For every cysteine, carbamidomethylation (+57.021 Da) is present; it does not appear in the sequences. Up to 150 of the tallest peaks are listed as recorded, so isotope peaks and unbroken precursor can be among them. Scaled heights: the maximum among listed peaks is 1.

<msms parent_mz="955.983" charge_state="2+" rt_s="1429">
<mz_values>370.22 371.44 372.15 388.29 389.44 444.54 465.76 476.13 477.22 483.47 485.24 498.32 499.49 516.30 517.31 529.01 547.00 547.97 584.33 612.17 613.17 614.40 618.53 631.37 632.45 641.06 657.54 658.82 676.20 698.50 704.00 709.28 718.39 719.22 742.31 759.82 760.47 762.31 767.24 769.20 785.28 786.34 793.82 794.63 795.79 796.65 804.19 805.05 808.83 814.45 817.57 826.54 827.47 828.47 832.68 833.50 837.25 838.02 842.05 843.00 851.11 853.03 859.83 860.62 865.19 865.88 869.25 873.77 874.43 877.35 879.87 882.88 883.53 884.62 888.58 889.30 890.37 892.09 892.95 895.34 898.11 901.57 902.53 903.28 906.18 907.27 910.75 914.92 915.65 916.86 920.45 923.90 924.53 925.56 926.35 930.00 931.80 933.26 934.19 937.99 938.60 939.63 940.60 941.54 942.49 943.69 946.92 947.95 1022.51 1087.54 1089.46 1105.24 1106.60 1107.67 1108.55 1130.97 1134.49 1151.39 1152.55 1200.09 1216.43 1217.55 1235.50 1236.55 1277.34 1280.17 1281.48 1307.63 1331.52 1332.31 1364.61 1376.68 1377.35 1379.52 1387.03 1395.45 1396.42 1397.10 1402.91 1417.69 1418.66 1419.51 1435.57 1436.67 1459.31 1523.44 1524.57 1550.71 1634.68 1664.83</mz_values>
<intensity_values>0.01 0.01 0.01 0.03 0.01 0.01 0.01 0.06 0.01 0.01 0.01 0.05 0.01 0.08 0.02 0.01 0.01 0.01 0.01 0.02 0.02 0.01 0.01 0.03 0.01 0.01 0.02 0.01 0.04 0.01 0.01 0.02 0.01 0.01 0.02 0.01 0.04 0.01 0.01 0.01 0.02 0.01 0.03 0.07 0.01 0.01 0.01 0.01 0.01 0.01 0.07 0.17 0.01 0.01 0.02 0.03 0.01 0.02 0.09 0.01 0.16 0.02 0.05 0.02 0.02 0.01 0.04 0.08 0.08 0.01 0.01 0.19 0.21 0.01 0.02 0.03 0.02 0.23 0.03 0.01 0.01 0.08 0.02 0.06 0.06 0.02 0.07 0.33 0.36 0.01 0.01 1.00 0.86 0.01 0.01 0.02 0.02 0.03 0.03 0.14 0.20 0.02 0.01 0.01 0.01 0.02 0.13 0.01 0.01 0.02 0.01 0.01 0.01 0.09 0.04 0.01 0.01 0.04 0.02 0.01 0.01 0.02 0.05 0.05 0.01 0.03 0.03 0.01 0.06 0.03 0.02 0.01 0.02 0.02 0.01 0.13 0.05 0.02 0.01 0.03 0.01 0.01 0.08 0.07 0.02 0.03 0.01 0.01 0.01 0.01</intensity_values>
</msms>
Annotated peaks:
mz,ion
388.29,y3
516.30,y4
631.37,y5
760.47,y6
889.30,y7
1107.67,y9
1235.50,y10
1364.61,y11
1435.57,y12
476.13,b4
676.20,b6
1151.39,b10
1395.45,b12
1523.44,b13
826.54,b14(2+)
498.32,y4-H2O
1217.55,y10-H2O
1417.69,y12-H2O
933.26,b8-H2O
882.88,b15(2+) or y15(2+)
946.92,precursor-H2O(2+)
477.22,b4 isotope
499.49,y4-H2O isotope
517.31,y4 isotope
632.45,y5 isotope
890.37,y7 isotope
1108.55,y9 isotope
1152.55,b10 isotope
1236.55,y10 isotope
1396.42,b12 isotope
1418.66,y12-H2O isotope
1436.67,y12 isotope
1524.57,b13 isotope
Sequence: M[Oxidation]VNDAEKFAEEDKKLK, probability 0.99
PTMs: oxidation on M1
Intensity explained: 23%
Bonds covered: 10 of 15
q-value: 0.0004
Protein: Endoplasmic reticulum chaperone BiP (HSPA5, P11021)
Protein's organism: Homo sapiens

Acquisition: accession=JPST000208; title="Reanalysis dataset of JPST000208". Biological source: Homo sapiens. Sample conditions: material: cultured cells; health: colorectal cancer; mixed cell lines: SW480 (non-metastatic) and SW620 (metastatic). Proteins were proteolysed with trypsin. The data come from LTQ Orbitrap Velos. Low-resolution MS/MS; allow 0.5 m/z on fragment masses.